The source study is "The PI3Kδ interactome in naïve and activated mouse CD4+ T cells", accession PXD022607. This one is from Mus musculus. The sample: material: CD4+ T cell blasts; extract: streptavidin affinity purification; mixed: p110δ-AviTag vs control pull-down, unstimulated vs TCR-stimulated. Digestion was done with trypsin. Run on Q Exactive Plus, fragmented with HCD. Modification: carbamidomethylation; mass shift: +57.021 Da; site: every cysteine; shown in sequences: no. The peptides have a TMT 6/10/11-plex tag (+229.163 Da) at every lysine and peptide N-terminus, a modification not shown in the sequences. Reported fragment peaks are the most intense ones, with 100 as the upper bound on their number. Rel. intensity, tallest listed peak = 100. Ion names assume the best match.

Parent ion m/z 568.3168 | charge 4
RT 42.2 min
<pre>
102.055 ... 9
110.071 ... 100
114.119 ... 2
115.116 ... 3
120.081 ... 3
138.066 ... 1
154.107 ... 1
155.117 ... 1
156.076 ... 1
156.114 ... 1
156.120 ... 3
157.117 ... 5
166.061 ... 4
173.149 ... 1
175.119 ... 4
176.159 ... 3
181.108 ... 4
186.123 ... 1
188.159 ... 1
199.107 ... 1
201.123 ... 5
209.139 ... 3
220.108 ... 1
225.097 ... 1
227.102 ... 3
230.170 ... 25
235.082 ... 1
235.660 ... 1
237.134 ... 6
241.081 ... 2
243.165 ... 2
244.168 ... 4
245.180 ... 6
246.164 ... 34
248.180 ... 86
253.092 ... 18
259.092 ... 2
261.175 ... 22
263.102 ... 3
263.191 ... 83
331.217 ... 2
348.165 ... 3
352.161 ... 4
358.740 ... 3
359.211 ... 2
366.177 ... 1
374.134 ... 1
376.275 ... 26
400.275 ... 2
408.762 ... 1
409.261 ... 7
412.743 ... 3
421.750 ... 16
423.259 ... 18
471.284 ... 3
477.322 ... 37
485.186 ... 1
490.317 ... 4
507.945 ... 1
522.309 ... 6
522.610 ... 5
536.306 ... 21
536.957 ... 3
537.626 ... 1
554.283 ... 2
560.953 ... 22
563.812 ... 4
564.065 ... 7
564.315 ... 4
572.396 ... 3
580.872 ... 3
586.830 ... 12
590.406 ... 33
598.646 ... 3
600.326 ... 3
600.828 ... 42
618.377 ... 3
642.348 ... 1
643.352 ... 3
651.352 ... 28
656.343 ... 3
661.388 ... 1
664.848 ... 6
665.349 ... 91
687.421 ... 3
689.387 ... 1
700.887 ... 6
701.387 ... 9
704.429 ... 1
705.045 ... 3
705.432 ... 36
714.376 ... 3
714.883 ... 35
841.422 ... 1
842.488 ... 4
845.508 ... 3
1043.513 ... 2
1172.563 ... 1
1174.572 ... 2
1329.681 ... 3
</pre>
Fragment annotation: y_1 +K = 376.275, y_2 +T = 477.322, y_3 +L = 590.406, y_4 +D = 705.432, y_5 +H = 842.488, y_5^2 = 421.750, y_6^2 +V = 471.284, y_8^2 +EE = 600.326, y_9^2 +E = 664.848, b_1 +E = 359.211, b_2^2 +K = 358.740, b_3 +E = 845.508, b_3^2 = 423.259, b_5^2 +PE = 536.306, b_6^2 +E = 600.828, b_7 +E = 1329.681, b_7^2 = 665.349, b_8^2 +V = 714.883, b_9^3 +H = 522.610, b_10^3 +D = 560.953, b_11^3 +L = 598.646, y_3-H2O = 572.396, y_4-H2O = 687.421, y_5-H2O^2 = 412.743, b_7-H2O^2 = 656.343, a_1 = 331.217, prec-H2O^4 = 563.812, prec-NH3^4 = 564.065, int EP-CO = 199.107, int VH-CO = 209.139, int HD-CO = 225.097, int EP = 227.102, int VH = 237.134, int EE-H2O = 241.081, int HD = 253.092, int EE = 259.092, int EVH-H2O = 348.165, int VHD = 352.161, int EVH = 366.177, int EPEE = 485.186, E immonium = 102.055, H immonium = 110.071, whole tag = 230.170, prec-NH3^4 isotope = 564.315
Top candidate: EKEPEEEVHDLTK
Reliability: 0.99
Modified residues: only the fixed ones
Precursor error: -1.3 ppm
Precursor neutral mass: 2269.238 Da